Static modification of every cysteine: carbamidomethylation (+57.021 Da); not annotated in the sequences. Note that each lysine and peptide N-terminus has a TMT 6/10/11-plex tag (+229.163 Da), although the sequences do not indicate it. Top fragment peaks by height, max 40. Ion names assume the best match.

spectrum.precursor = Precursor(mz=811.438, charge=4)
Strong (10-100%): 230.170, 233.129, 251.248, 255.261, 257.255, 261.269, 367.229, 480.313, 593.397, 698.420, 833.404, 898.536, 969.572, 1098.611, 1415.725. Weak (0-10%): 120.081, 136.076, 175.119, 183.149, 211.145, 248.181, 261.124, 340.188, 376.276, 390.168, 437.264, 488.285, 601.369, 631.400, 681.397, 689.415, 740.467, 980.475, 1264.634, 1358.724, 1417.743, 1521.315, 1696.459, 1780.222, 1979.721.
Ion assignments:
| m/z | ion |
|---|---|
| 175.119 | y1 |
| 488.285 | y4 |
| 601.369 | y5 |
| 698.420 | y6 |
| 898.536 | y8 |
| 969.572 | y9 |
| 1098.611 | y10 |
| 1358.724 | y12 |
| 367.229 | b1 |
| 480.313 | b2 |
| 593.397 | b3 |
| 740.467 | b4 |
| 681.397 | y6-NH3 |
| 183.149 | internal-IP-CO |
| 211.145 | internal-IP |
| 233.129 | internal-PY-CO |
| 261.124 | internal-PY |
| 340.188 | internal-PIE |
| 390.168 | internal-PYE |
| 120.081 | F immonium |
| 136.076 | Y immonium |
| 230.170 | tag ion |
Best candidate: HILFGGMDKDPAGSPYEASIPIELAR (prob. 90%)
Molecular formula: C141[13C]8H234N34[15N]2O42S; Theoretical neutral mass: 3241.7211 Da; Share of listed intensity explained: 67%; Backbone bonds with an ion: 12 of 25; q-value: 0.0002; Species: Mytilus galloprovincialis

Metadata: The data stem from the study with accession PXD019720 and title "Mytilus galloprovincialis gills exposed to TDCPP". Source organism: Mytilus galloprovincialis. Sample conditions: run type: fraction series; material: gills; mixed conditions: control, solvent control (acetone) and TDCPP 10 µg/L at 7 and 28 days; extract: high pH reversed-phase peptide fraction; fraction: fraction 6. Enzyme used for proteolysis: trypsin. What were the spectra measured on? LTQ Orbitrap Elite.